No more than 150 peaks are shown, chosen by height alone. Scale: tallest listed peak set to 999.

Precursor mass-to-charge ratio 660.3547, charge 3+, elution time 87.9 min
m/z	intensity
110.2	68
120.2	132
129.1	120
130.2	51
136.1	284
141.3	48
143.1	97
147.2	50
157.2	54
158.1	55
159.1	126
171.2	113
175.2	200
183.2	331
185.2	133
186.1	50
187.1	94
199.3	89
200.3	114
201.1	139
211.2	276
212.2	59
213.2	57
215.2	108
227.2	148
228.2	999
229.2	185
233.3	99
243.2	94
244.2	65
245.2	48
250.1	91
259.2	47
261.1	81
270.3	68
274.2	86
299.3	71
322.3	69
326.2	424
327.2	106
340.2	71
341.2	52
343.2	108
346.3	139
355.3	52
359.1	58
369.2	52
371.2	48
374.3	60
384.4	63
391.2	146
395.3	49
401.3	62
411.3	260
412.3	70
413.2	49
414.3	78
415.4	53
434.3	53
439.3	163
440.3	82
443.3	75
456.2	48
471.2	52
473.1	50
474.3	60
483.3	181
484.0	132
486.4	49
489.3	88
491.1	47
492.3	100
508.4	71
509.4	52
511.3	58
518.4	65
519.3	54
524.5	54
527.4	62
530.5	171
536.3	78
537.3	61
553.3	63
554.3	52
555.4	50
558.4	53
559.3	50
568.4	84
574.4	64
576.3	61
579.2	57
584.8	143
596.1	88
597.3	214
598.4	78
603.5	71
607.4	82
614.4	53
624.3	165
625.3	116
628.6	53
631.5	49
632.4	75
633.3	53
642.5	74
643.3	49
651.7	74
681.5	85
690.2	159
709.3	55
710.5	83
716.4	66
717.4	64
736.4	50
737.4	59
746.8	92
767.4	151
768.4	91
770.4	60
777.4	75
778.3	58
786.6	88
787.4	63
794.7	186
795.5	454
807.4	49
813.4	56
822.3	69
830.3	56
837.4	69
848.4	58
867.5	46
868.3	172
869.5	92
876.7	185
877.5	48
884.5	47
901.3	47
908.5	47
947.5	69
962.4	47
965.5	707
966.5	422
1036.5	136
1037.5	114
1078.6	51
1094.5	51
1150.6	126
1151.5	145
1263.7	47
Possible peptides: {"LNYPLDINAPTGLWHVR": "high"}
PTMs: none | Formula: C92H139N25O24 | Bonds covered: 13 of 16 | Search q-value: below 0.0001
Annotation: immonium H at 110.2, immonium Y at 136.1, y1-NH3 at 158.1, immonium W at 159.1, y1 at 175.2, b2 at 228.2, y2 at 274.2, b3 at 391.2, y3 at 411.3, y3 iso1 at 412.3, b4-NH3 at 471.2, y8++ at 483.3, y14+++ at 530.5, y15+++ at 584.8, y4 at 597.3, y4 iso1 at 598.4, y11++ at 632.4, y5 at 710.5, b6 at 716.4, y6 at 767.4, y6 iso1 at 768.4, y7 at 868.3, y7 iso1 at 869.5, y15++ at 876.7, y8 at 965.5, y8 iso1 at 966.5, y9 at 1036.5, y9 iso1 at 1037.5, y10 at 1150.6, y11 at 1263.7

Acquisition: The sample: organism: Salmonella enterica serovar Typhimurium; material: cells; medium: M9CA medium with glucose. The digesting enzyme was trypsin. Acquisition was done on Orbitrap Fusion Lumos. Fragment masses are of low resolution, good to about 0.5 m/z.